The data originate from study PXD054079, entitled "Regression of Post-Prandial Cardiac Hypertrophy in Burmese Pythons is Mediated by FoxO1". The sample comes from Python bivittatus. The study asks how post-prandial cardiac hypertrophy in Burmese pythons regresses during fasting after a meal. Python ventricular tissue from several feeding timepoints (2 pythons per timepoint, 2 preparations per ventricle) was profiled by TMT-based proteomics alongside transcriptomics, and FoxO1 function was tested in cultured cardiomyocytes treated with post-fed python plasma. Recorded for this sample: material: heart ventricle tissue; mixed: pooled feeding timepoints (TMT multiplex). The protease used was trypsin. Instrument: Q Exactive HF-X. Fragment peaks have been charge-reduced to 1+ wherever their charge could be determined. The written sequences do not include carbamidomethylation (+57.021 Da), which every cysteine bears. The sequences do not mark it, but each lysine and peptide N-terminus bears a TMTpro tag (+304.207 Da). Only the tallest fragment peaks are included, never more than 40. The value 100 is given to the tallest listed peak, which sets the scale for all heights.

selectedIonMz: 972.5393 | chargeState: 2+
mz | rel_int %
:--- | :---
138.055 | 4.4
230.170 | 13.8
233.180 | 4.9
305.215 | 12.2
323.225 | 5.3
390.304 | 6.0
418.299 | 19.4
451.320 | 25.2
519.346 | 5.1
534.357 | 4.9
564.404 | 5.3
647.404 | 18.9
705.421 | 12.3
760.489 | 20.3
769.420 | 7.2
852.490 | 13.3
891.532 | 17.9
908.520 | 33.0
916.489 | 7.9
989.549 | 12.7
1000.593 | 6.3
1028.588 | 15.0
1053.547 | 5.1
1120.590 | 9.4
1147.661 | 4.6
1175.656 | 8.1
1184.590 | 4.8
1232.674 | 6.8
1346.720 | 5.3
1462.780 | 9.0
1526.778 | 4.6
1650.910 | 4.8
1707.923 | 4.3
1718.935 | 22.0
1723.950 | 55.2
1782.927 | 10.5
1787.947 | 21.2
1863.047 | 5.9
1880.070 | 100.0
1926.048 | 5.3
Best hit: LTGAIMHFGNM[+15.9949]K - very strong, 99%
Formula: C74[13C]14H144N18[15N]4O22S2
Calculated mass: 1943.0618 Da
Explained intensity: 47%
Bonds covered: 10 of 11
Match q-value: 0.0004
Stretches of unproven order: G3-A4
Peak annotations: 305.215 whole tag, 390.304 a1, 418.299 b1, 451.320 y1, 519.346 b2, 534.357 y2-CH4SO, 647.404 b4, 705.421 y4-CH4SO, 760.489 b5, 769.420 y4, 852.490 y5-CH4SO, 891.532 b6, 916.489 y5, 989.549 y6-CH4SO, 1000.593 a7, 1028.588 b7, 1053.547 y6, 1120.590 y7-CH4SO, 1147.661 a8, 1175.656 b8, 1184.590 y7, 1232.674 b9, 1346.720 b10, 1462.780 y11-CH4SO, 1526.778 y11